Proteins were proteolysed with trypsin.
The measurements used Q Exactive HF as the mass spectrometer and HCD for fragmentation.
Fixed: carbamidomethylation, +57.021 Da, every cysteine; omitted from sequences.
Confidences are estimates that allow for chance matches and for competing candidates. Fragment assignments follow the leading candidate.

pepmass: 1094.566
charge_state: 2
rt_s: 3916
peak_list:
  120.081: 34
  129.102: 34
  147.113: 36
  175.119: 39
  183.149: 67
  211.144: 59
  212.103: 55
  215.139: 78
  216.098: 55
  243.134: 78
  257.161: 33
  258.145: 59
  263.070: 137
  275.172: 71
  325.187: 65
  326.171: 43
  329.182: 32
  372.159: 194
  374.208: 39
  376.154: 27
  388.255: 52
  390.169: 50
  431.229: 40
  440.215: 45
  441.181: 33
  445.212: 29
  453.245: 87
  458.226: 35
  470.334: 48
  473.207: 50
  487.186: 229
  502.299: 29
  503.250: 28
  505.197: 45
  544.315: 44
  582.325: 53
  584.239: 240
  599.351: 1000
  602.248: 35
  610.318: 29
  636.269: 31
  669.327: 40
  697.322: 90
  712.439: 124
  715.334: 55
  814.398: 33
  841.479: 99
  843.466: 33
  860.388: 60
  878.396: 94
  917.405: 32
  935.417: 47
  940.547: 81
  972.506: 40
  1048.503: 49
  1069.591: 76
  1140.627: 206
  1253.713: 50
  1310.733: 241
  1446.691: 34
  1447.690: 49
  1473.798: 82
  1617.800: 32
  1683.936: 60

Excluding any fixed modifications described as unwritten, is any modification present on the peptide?
Yes, list oxidation on M3.

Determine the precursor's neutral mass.
2187.117 Da = 2 × (m/z − 1.00728).

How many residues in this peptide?
Length: 19 residues.

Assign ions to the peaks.
y1 +K (147.113), y2 +Q (275.172), y3 +I (388.255), y4 +N (502.299), y5 +P (599.351), y6 +I (712.439), y7 +E (841.479), y8 +V (940.547), y9 +E (1069.591), y10 +A (1140.627), y11 +I (1253.713), y12 +G (1310.733), y13 +Y (1473.798), y15 +PL (1683.936), b2 +EI (243.134), b3 +M(+15.99) (390.169), b4 +D (505.197), b5 +P (602.248), b6 +L (715.334), b7 +Y (878.396), b8 +G (935.417), b9 +I (1048.503), y1-H2O (129.102), y2-H2O (257.161), y2-NH3 (258.145), y5-NH3 (582.325), b3-CH4SO (326.171), b3-H2O (372.159), b4-H2O (487.186), b5-H2O (584.239), b6-H2O (697.322), b7-CH4SO (814.398), b7-H2O (860.388), b8-H2O (917.405), a2 (215.139), int(PL-CO) (183.149), int(PL) (211.144), int(PN) (212.103), int(M(+15.99)D) (263.070), int(IPN) (325.187), int(PLY) (374.208), int(IM(+15.99)D) (376.154), int(PLYG) (431.229), int(PNIQ) (453.245), int(IM(+15.99)DP) (473.207), int(PLYGI) (544.315)

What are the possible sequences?
1. EIM(+15.99)DPLYGIAEVEIPNIQK | near certain, 99%

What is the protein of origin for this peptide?
Rho GTPase-activating protein 17 (Arhgap17, Q3UIA2), residues 118 to 136.

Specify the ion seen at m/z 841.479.
The peak at m/z 841.479 belongs to y7, i.e. the last 7 residues (EIPNIQK), charge 1+.